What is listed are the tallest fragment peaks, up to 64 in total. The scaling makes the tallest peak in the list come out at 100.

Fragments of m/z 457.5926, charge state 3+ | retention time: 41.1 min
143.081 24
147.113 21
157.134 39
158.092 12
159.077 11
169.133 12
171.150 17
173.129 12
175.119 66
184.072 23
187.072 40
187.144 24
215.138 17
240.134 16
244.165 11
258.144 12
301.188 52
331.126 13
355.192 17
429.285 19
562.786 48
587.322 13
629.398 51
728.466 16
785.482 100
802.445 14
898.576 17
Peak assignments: 147.113 = y1+ +K, 244.165 = y2+ +P, 301.188 = y3+ +G, 429.285 = y4+ +K, 629.398 = y6+ +TV, 728.466 = y7+ +V, 785.482 = y8+ +G, 898.576 = y9+ +L, 143.081 = b2+ +AA, 159.077 = internal GE-CO, 187.072 = internal GE, 240.134 = internal GVT-H2O, 258.144 = internal GVT, 331.126 = internal GSGE
Shortlist:
* AAGSGELGVTVKGPK, 99%
Molecular formula: C59H103N17O20
Monoisotopic mass: 1369.7565 Da
Intensity explained: 56%
Backbone bonds with an ion: 9 of 14
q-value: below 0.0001
Species: Equus caballus
Residues whose order the peaks leave open: G3-E6, T10-V11

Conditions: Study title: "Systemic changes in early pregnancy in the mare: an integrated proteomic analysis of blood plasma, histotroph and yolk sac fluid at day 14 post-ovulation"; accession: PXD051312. The biological material was derived from Equus caballus. Digest: trypsin. Fragmented by HCD.